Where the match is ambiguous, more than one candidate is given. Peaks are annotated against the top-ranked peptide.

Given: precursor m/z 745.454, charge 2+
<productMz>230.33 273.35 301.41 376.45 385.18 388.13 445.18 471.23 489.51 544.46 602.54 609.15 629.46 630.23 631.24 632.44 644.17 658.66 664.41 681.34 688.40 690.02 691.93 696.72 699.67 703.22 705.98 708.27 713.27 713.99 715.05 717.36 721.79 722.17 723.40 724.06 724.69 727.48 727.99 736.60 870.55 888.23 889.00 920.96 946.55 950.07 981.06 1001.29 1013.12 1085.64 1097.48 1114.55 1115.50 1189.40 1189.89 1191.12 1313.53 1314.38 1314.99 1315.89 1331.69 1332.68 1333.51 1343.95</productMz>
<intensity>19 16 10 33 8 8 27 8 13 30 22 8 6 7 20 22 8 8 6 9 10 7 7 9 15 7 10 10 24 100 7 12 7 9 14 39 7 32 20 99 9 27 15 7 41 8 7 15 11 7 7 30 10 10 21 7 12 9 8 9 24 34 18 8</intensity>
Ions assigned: y1 376.45; y2 489.51; y3 602.54; y6 946.55; y9 1189.89; b1 301.41; b2 388.13; b3 445.18; b4 544.46; b7 888.23; b8 1001.29; b9 1114.55; y2-H2O 471.23; y8-NH3 1085.64; b7-H2O 870.55; b9-NH3 1097.48; a1 273.35; a5 630.23; p-H2O++ 736.60; b9 M+1 1115.50
First choice: [TMT6plex]-ASGVNTELLK[TMT6plex] [0.99]
Mods: a TMT 6/10/11-plex tag on the N-terminus and a TMT 6/10/11-plex tag on K10
Monoisotopic mass: 1488.8917 Da
Matched intensity: 40%
Backbone bonds with an ion: 7 of 9
Neutral mass: 1488.893 Da
Residues whose order the peaks leave open: N5-E7

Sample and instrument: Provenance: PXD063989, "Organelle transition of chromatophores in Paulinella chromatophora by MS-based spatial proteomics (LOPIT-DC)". Taxon: Paulinella chromatophora. Sample conditions: material: cells; channels: 10 differential centrifugation fractions plus whole cell lysate. Enzymatic digestion was performed using trypsin. The instrument in this experiment was Orbitrap Fusion Lumos; ions were fragmented by CID. Fragment masses are of low resolution, good to about 0.5 m/z.